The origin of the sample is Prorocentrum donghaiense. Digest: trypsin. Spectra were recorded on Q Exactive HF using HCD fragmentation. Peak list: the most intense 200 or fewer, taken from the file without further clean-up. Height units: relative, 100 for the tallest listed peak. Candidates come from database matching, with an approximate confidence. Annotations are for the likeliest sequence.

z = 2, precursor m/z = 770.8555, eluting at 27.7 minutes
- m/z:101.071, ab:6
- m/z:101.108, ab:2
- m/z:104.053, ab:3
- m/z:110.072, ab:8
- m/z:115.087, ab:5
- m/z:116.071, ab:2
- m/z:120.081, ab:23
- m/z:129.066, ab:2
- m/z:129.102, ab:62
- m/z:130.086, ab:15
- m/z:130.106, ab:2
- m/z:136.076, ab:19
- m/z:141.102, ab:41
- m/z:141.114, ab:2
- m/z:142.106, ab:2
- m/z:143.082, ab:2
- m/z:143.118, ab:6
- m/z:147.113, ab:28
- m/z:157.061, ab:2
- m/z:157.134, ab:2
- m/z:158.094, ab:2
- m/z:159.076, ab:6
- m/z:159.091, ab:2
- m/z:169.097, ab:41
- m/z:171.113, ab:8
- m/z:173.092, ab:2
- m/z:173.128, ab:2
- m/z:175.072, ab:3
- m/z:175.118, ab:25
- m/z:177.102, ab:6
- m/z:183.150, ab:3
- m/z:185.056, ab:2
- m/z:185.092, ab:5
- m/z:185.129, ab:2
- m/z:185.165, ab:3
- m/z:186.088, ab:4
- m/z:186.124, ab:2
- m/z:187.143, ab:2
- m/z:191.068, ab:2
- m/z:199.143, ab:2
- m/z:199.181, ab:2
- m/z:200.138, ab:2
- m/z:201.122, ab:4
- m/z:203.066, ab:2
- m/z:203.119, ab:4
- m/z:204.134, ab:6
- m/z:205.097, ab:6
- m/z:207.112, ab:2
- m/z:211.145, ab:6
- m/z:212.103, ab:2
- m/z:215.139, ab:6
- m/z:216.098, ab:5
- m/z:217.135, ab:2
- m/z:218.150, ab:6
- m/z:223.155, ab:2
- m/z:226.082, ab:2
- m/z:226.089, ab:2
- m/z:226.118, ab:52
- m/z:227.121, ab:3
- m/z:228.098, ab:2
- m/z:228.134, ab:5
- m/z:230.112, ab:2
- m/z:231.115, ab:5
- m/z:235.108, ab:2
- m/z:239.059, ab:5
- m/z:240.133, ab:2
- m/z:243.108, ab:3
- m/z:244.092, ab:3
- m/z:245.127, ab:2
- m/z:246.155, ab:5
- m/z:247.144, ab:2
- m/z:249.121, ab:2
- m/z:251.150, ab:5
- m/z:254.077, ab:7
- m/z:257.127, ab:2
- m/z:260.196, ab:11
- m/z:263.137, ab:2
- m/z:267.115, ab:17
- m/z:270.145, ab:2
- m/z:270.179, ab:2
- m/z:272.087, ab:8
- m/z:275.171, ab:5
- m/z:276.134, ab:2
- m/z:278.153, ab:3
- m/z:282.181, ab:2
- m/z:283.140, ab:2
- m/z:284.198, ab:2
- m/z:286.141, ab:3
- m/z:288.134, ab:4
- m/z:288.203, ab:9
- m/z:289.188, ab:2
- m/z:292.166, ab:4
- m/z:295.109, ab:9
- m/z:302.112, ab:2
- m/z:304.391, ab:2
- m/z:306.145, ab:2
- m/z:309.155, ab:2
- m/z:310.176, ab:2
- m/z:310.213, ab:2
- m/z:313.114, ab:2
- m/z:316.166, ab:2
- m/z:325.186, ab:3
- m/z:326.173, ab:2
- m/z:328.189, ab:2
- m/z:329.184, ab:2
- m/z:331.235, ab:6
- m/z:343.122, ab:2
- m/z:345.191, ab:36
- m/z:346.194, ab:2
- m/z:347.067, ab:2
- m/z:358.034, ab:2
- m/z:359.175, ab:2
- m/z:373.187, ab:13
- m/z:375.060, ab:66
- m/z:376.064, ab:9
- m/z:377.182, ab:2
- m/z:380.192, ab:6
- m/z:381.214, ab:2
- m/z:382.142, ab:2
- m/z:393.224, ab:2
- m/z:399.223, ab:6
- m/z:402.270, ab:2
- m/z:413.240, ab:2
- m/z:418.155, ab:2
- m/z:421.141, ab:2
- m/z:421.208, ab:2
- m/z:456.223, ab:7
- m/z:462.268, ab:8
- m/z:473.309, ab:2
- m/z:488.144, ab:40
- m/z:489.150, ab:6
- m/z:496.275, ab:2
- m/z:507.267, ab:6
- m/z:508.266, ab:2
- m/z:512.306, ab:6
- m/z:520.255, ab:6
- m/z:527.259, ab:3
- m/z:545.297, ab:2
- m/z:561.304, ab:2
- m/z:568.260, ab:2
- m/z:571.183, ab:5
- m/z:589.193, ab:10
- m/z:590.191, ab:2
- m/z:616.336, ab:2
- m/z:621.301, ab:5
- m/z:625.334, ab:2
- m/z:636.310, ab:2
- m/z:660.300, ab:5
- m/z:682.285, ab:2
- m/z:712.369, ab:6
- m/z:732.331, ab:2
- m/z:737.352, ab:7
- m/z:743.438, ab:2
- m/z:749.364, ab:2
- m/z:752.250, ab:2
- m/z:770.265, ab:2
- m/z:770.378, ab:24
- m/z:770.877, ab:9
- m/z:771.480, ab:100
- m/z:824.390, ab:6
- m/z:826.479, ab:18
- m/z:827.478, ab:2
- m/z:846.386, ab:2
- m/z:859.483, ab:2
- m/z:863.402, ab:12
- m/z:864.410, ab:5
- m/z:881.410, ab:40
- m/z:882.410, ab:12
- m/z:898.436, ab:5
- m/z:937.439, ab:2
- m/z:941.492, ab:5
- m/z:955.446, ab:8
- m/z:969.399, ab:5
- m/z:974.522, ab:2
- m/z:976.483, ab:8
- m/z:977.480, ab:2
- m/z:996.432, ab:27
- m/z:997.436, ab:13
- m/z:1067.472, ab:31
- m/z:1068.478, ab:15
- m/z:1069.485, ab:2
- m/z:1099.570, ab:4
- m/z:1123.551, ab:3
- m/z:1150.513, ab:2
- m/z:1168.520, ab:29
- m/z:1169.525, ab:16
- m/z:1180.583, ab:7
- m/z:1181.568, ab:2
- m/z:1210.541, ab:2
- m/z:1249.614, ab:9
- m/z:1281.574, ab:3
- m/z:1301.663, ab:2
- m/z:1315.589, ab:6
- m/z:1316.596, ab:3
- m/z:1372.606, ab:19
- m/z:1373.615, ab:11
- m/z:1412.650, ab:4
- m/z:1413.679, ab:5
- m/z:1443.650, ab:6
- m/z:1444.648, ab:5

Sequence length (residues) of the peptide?
It contains 15 residues.

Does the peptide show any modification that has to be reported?
None to report.

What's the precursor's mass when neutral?
1539.696 Da; that is (m/z − 1.00728) times 2.

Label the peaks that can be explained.
m/z 175.12: y1 +R
m/z 246.16: y2 +A
m/z 393.22: y3 +F
m/z 507.27: y4 +N
m/z 636.31: y5 +E
m/z 737.35: y6 +T
m/z 824.39: y7 +S
m/z 881.41: y8 +G
m/z 996.43: y9 +D
m/z 1067.47: y10 +A
m/z 1168.52: y11 +T
m/z 1315.59: y12 +F
m/z 1372.61: y13 +G
m/z 1443.65: y14 +A
m/z 169.10: b2 +PA
m/z 226.12: b3 +G
m/z 373.19: b4 +F
m/z 660.30: b7 +TAD
m/z 158.09: y1-NH3
m/z 863.40: y8-H2O
m/z 1150.51: y11-H2O
m/z 456.22: b5-H2O
m/z 527.26: b6-H2O
m/z 141.10: a2
m/z 345.19: a4
m/z 244.09: int ADG
m/z 276.13: int AGF
m/z 288.13: int GFT-H2O
m/z 306.15: int GFT
m/z 377.18: int AGFT
m/z 120.08: imm(F)
m/z 142.11: a2 iso1
m/z 227.12: b3 iso1
m/z 346.19: a4 iso1
m/z 508.27: y4 iso1
m/z 864.41: y8-H2O iso1
m/z 882.41: y8 iso1
m/z 997.44: y9 iso1
m/z 1068.48: y10 iso1
m/z 1069.49: y10 iso2
m/z 1169.53: y11 iso1
m/z 1316.60: y12 iso1
m/z 1373.62: y13 iso1
m/z 1444.65: y14 iso1

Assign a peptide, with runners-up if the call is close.
PAGFTADGSTENFAR, 99%

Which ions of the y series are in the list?
y1, y2, y3, y4, y5, y6, y7, y8, y9, y10, y11, y12, y13 and y14.

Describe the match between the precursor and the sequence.
The theoretical m/z is 770.8550, which gives an error of +0.7 ppm.